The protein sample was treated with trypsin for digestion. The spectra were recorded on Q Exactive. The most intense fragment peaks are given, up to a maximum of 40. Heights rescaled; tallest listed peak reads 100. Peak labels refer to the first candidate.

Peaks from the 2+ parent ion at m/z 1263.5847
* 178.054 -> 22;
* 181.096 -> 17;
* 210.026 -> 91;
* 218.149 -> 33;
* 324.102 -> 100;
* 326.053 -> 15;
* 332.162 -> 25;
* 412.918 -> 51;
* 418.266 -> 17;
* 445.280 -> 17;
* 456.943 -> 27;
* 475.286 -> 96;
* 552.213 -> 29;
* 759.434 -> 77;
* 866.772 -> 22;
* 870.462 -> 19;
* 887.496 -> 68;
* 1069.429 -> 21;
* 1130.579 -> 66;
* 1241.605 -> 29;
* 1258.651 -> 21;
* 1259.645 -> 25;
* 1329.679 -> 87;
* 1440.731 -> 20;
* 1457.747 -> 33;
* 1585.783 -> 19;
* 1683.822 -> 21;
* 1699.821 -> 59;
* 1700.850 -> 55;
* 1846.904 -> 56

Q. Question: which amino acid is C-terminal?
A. Lysine, symbol K.

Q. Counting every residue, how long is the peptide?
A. Number of residues: 22.

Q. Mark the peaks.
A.
218.149  y2
418.266  y4
475.286  y5
759.434  y8
887.496  y9
1130.579  y11
1258.651  y12
1329.679  y13
1457.747  y14
1585.783  y15
1699.821  y16
1846.904  y17
324.102  b2
552.213  b4
1069.429  b8
870.462  y9-NH3
1241.605  y12-NH3
1259.645  y12 isotope

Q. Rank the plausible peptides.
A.
1. YC(cam)VEQFNQQAQNEQGNIGSIAK 99%

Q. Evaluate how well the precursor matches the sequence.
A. The mass error is -2.2 ppm, as the calculated m/z is 1263.5875.